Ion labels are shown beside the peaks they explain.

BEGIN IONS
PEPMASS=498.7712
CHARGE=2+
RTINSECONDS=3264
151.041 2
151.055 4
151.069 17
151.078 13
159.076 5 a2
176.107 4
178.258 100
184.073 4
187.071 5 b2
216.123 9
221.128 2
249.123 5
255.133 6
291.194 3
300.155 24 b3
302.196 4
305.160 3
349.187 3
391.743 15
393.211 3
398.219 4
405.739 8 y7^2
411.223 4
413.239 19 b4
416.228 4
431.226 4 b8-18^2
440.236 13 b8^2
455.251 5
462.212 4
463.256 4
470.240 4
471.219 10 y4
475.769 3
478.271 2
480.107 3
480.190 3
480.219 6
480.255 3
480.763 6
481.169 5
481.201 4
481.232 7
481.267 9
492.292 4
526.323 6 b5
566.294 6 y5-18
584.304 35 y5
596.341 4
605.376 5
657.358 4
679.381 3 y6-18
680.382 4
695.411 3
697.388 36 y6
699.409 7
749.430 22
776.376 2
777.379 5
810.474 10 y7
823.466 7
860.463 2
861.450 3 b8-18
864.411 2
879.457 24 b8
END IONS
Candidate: DALLIHDTV
Reliability: high
Monoisotopic mass: 995.5288 Da; Bond coverage: 5 of 8; Neutral mass: 995.528 Da; Residues the ladder does not order: D1-A2, H6-T8

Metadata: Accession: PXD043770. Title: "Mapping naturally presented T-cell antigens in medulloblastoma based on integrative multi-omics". The sample material stems from Homo sapiens. The sample: material: brain tumor tissue; clinical group: medulloblastoma; extract: HLA class I immunoprecipitation (W6/32). No protease was added before measurement. Fragmentation was carried out by CID, with Orbitrap Fusion Lumos as the instrument.